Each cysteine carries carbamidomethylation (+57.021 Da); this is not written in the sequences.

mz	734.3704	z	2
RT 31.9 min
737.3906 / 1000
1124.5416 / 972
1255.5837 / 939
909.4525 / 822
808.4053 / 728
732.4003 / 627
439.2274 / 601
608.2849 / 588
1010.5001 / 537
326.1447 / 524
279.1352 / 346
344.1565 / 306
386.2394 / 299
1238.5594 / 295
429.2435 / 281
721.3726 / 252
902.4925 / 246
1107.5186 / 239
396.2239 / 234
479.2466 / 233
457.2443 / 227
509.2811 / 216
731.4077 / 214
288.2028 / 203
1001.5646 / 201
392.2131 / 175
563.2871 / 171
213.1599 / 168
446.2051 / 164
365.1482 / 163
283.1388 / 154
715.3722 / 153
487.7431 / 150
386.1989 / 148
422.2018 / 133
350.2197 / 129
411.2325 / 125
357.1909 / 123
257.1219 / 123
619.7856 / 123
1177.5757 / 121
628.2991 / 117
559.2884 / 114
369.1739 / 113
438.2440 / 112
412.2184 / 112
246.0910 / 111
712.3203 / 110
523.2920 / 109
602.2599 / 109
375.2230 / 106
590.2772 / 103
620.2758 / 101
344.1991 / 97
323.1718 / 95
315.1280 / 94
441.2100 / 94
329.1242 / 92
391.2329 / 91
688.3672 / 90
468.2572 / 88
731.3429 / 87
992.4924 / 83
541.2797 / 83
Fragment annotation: y11 = 1124.5416 | y12 = 1255.5837 | y9 = 909.4525 | y8 = 808.4053 | y6 = 608.2849 | y10 = 1010.5001 | y12-NH3 = 1238.5594 | y7 = 721.3726 | y11-NH3 = 1107.5186 | y5 = 479.2466 | y4 = 392.2131 | b2 = 213.1599 | y12-NH3²⁺ = 619.7856 | y12²⁺ = 628.2991 | b5 = 559.2884 | internal MN = 246.0910 | y6-H2O = 590.2772 | b3 = 344.1991 | y10-H2O = 992.4924 | b5-H2O = 541.2797
Top hit: VLMNTTSIESSASK, 0.99
Formula: C60H106N16O24S; Mass error: -1.6 ppm; Matched intensity: 43%; Neutral mass: 1466.726 Da

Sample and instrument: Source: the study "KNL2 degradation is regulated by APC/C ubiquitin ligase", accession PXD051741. Organism: Arabidopsis thaliana. Conditions of this sample: extract: IgG bead affinity purification, in-gel tryptic digest. Cleavage enzyme: trypsin. Spectra from maXis.